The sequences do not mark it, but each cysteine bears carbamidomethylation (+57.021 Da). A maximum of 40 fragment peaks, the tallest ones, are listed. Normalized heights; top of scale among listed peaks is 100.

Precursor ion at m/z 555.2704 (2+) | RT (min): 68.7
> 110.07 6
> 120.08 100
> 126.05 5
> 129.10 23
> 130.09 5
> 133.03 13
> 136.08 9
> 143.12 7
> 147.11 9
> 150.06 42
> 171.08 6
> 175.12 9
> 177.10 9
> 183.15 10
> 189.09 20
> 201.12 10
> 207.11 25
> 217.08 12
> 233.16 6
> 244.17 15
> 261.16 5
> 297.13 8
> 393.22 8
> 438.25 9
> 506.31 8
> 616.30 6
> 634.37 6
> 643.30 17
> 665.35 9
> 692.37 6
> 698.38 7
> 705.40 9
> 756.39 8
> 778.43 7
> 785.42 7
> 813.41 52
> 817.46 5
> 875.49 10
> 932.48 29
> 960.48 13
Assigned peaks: y1 +M 150.06, y2 +F 297.13, b5 643.30, b6 +L 756.39, b7 +G 813.41, b8 +F 960.48, a2 201.12, a7 785.42, a8 932.48, F immonium 120.08
Hits:
1) DIREELGFM, 95%
Elemental formula: C48H76N12O16S
Calculated mass: 1108.5223 Da
Matched intensity: 50%
Precursor neutral mass: 1108.526 Da
Order taken from the database: D1-E5

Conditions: The proteins had been digested by trypsin. These are HCD spectra acquired on Orbitrap Exploris 480.